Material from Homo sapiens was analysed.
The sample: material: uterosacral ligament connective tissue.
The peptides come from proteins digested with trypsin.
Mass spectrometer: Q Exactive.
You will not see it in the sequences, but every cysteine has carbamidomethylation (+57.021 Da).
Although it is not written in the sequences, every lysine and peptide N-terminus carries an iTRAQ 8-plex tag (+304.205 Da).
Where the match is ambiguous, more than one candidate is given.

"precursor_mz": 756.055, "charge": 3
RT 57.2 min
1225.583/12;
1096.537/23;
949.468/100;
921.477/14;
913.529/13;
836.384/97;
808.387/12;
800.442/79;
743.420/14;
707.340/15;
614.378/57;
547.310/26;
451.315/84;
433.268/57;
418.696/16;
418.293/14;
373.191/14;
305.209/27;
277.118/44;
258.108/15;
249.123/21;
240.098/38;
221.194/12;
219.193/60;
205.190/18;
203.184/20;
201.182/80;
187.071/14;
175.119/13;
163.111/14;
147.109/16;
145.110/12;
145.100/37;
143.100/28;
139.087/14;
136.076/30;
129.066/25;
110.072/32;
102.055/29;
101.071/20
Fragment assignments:
- 101.071: imm. Q
- 102.055: imm. E
- 136.076: imm. Y
- 187.071: int(GE)
- 240.098: int(EQ-H2O)
- 249.123: int(FE-CO)
- 258.108: int(EQ)
- 277.118: int(FE)
- 305.209: cleaved tag
- 433.268: b(1)
- 451.315: y(1)
- 547.310: b(2)
- 614.378: y(2)
- 707.340: b(3)
- 743.420: y(3)
- 800.442: y(4)
- 808.387: a(4)
- 836.384: b(4)
- 913.529: y(5)
- 921.477: a(5)
- 949.468: b(5)
- 1096.537: b(6)
- 1225.583: b(7)
ID: QNCELFEQLGEYK
Match probability: 0.99
Modified residues: only the fixed ones | Formula: C86[13C]14H156N24[15N]2O31S | Calculated monoisotopic mass: 2265.1561 Da | Share of listed intensity explained: 66% | Bonds covered: 12 of 12 | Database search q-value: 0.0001 | From protein: Albumin (ALB, P02768) | Residues: 414-426 | Observed mass: 2265.143 Da | Order taken from the database: none